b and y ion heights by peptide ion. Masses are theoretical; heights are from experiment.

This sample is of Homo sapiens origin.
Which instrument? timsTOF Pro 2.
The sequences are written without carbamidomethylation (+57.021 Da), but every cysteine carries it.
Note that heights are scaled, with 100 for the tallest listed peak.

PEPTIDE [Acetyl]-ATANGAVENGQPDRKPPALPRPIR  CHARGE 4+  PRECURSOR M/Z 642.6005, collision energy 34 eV
| 457.204 | 100 | = b5
| 508.822 | 82 | = y9^2+
| 572.869 | 40 | = y10^2+
| 650.920 | 72 | = y11^2+
| 756.960 | 61 | = y13^2+
| 919.584 | 40 | = y8
| 1020.577 | 65 | = y18^2+
| 1084.606 | 40 | = y20^2+

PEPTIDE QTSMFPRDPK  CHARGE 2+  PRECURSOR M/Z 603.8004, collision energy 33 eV
| 244.166 | 55 | = y2
| 612.346 | 58 | = y5
| 759.415 | 53 | = y6
| 890.455 | 38 | = y7
| 963.435 | 100 | = b8
| 977.487 | 25 | = y8
| 1078.535 | 37 | = y9

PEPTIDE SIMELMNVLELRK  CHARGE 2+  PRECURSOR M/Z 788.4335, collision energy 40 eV
| 332.164 | 79 | = b3
| 545.341 | 100 | = y4
| 574.291 | 60 | = b5
| 658.425 | 71 | = y5
| 871.536 | 35 | = y7
| 1002.576 | 65 | = y8
| 1115.661 | 72 | = y9
| 1375.744 | 51 | = y11

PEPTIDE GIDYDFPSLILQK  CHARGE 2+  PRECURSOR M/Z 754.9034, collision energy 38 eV
| 286.140 | 26 | = b3
| 388.255 | 92 | = y3
| 449.203 | 44 | = b4
| 501.340 | 70 | = y4
| 564.230 | 36 | = b5
| 701.456 | 39 | = y6
| 711.298 | 39 | = b6
| 798.508 | 100 | = y7
| 895.383 | 44 | = b8
| 945.577 | 35 | = y8
| 1008.467 | 20 | = b9
| 1060.604 | 37 | = y9
| 1121.551 | 35 | = b10
| 1223.667 | 43 | = y10
| 1338.694 | 44 | = y11
| 1362.694 | 20 | = b12

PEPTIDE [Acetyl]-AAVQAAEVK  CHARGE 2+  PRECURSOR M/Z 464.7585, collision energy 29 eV
| 246.181 | 24 | = y2
| 284.160 | 28 | = b3
| 375.224 | 46 | = y3
| 412.219 | 37 | = b4
| 446.261 | 40 | = y4
| 483.256 | 19 | = b5
| 517.298 | 87 | = y5
| 645.357 | 100 | = y6
| 744.425 | 25 | = y7
| 815.462 | 24 | = y8

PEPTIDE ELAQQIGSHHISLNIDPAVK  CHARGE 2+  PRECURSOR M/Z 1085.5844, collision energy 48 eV
| 414.271 | 39 | = y4
| 570.288 | 48 | = b5
| 683.372 | 85 | = b6
| 756.425 | 100 | = y7
| 1069.625 | 69 | = y10
| 1487.797 | 42 | = y14

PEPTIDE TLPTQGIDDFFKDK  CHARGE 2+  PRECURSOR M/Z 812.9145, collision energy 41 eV
| 684.372 | 35 | = y5
| 799.398 | 100 | = y6
| 914.425 | 62 | = y7
| 1027.510 | 57 | = y8
| 1084.531 | 34 | = y9
| 1212.589 | 5 | = y10
| 1313.637 | 28 | = y11
| 1410.690 | 10 | = y12